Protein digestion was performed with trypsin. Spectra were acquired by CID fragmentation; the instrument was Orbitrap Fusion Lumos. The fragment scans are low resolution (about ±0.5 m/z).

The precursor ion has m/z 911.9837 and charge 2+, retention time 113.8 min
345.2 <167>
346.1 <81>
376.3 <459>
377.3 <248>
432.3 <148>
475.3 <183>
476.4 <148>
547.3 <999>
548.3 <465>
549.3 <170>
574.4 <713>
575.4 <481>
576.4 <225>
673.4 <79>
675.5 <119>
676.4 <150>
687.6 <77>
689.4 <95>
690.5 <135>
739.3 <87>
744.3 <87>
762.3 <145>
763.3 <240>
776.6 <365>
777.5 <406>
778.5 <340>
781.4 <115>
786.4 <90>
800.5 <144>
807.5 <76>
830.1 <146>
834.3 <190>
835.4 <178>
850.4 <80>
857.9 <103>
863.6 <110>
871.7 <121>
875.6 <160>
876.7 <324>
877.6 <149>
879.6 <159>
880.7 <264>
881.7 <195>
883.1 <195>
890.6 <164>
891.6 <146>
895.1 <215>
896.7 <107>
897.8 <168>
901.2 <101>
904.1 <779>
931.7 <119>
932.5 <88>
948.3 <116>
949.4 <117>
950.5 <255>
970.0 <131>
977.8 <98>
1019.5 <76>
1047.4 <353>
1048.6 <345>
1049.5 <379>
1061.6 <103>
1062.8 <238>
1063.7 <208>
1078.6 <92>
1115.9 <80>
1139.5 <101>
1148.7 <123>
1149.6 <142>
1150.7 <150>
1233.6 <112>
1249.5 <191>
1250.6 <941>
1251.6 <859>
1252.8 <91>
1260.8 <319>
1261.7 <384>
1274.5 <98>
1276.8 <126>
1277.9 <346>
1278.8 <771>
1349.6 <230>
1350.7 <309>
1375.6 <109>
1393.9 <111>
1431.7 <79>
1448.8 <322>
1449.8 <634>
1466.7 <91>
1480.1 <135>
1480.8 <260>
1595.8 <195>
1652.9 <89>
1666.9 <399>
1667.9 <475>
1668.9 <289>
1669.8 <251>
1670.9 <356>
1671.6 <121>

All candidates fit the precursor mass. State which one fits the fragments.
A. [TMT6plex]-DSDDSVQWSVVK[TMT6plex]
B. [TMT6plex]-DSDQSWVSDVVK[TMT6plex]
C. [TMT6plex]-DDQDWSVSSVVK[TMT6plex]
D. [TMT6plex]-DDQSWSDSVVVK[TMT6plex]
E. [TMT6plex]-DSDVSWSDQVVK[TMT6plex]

Which one? B, [TMT6plex]-DSDQSWVSDVVK[TMT6plex]. b and y ions with a match: 8 for A, 17 for B, 5 for C, 12 for D and 9 for E.

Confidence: 99%
Peaks accounted for: 547.3 b3 | 574.4 y3 | 548.3 b3 M+1 | 376.3 y1 | 776.6 y5 | 1047.4 b7 | 1249.5 b9 | 475.3 y2 | 345.2 b1 | 875.6 y6 | 432.3 b2 | 762.3 b5 | 1276.8 y9 | 1148.7 y8 | 675.5 b4 | 948.3 b6 | 1061.6 y7 | 689.4 y4 | 744.3 b5-H2O | 687.6 y10-H2O(2+) | 1019.5 a7